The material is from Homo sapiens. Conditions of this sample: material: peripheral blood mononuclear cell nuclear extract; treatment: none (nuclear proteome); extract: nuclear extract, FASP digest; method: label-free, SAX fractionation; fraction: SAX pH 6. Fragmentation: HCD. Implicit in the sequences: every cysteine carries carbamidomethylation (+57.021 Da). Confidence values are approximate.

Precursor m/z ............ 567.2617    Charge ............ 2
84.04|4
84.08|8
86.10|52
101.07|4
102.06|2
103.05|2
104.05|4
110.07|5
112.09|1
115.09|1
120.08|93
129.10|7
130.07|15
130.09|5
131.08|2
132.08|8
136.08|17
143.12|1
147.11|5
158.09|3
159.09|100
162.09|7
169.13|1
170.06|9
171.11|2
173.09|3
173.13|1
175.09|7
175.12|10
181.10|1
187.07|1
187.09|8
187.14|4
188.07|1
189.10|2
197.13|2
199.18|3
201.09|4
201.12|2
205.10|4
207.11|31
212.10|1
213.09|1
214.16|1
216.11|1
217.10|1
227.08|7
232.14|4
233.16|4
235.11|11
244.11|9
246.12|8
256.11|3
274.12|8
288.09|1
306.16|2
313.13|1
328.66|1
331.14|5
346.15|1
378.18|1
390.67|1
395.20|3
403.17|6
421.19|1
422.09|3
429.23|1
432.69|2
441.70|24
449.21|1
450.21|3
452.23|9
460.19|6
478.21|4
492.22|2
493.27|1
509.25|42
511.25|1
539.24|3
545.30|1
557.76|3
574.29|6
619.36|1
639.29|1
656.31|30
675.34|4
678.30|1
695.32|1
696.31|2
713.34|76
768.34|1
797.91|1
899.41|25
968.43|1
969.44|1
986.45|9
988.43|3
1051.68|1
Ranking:
1) FSWGFGGYGR (secure, 99%)
Protein: Protein RCC2 (RCC2, Q9P258)
Position in protein: 352-361
Species: Homo sapiens
Precursor neutral mass: 1132.509 Da
Peak assignments: 112.09: R-NH3 immonium | 120.08: F immonium | 136.08: Y immonium | 158.09: y(1)-NH3 | 159.09: W immonium | 175.12: y(1) | 205.10: internal-GF | 207.11: a(2) | 216.11: internal-WG-CO | 217.10: b(2)-H2O | 232.14: y(2) | 235.11: b(2) | 244.11: internal-WG | 246.12: internal-SW-CO | 256.11: internal-SW-H2O | 274.12: internal-SW | 313.13: internal-SWG-H2O | 328.66: y(6)(2+) | 331.14: internal-SWG | 378.18: y(3)-NH3 | 395.20: y(3) | 403.17: b(3)-H2O | 421.19: b(3) | 441.70: y(8)-NH3(2+) | 450.21: y(8)(2+) | 452.23: y(4) | 460.19: b(4)-H2O | 478.21: b(4) | 492.22: y(5)-NH3 | 509.25: y(5) | 639.29: y(6)-NH3 | 656.31: y(6) | 696.31: y(7)-NH3 | 713.34: y(7) | 899.41: y(8) | 968.43: y(9)-H2O | 969.44: y(9)-H2O iso1 | 986.45: y(9)